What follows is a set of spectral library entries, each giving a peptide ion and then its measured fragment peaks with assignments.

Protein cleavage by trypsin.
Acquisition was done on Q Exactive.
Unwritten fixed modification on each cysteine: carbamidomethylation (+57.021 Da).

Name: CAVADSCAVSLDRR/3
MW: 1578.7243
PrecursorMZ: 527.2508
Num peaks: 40
105.067 7
112.088 10 R-NH3 immonium
113.071 25
116.017 8
133.043 44 a1
136.076 18
141.066 27
143.118 16 int. AV-CO
158.093 13 y1-NH3
159.059 13
161.039 8
171.113 13 int. AV
175.119 46 y1
186.070 7
187.054 20
204.081 100 a2
228.098 8
232.076 50 b2
248.071 6 int. SC
313.210 9 y2-H2O
314.193 11 y2-NH3
319.108 9 int. SCA
331.144 19 b3
331.221 49 y2
349.151 6
373.135 9
592.289 18
629.339 22 y5-NH3
705.371 12
728.406 14 y6-NH3
799.445 12 y7-NH3
868.437 7
976.495 6 y8
1045.513 6
1063.533 94 y9
1065.536 7
1178.563 23 y10
1249.596 55 y11
1348.663 59 y12
1419.700 13 y13
Match probability: 0.99

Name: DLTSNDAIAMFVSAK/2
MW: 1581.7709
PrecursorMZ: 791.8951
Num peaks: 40
101.072 14
104.053 13 M immonium
120.081 40 F immonium
129.103 28 y1-H2O
130.086 18 y1-NH3
136.076 51
147.113 30 y1
157.134 7 int. AI-CO
159.092 7
161.092 5 int. TS-CO
171.077 10 int. TS-H2O
175.119 13
185.129 10 int. AI
189.088 7 int. TS
201.124 100 a2
202.085 11 int. SN
218.150 8 y2
221.164 7
229.119 42 b2
230.078 7 int. ND
246.124 10
247.108 11
284.161 7
301.114 7 int. NDA
305.183 26 y3
312.155 14 b3-H2O
317.110 11 int. SND
330.167 7 b3
338.183 16
350.153 12 int. AMF
371.194 5 int. DAIA
388.150 6 int. SNDA
404.251 17 y4
551.319 21 y5
682.359 6 y6
753.396 27 y7
866.477 8 y8
973.404 6
1052.538 6 y10
1488.689 6
Match probability: 0.99

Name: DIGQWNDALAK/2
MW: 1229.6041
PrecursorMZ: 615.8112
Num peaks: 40
101.071 5 Q immonium
110.072 3
120.081 5
129.102 12 y1-H2O
130.065 2
130.086 5 y1-NH3
136.076 11
141.102 8
147.113 10 y1
156.102 10
159.091 10 W immonium
169.061 5
183.113 5
186.088 9 int. GQ
200.139 2 y2-H2O
201.123 100 a2
212.103 2
218.150 12 y2
229.119 18 b2
230.077 4 int. ND
250.118 4
257.125 4
270.123 2
286.140 3 b3
301.113 10 int. NDA
331.234 7 y3
399.129 2
402.270 5 y4
414.197 5 b4
416.155 5 int. WND
470.169 2
487.194 5 int. WNDA
517.296 8 y5
527.188 3
631.339 12 y6
817.419 20 y7
1002.504 9 y9
1004.513 2
1110.841 2
1112.627 2
Match probability: 0.95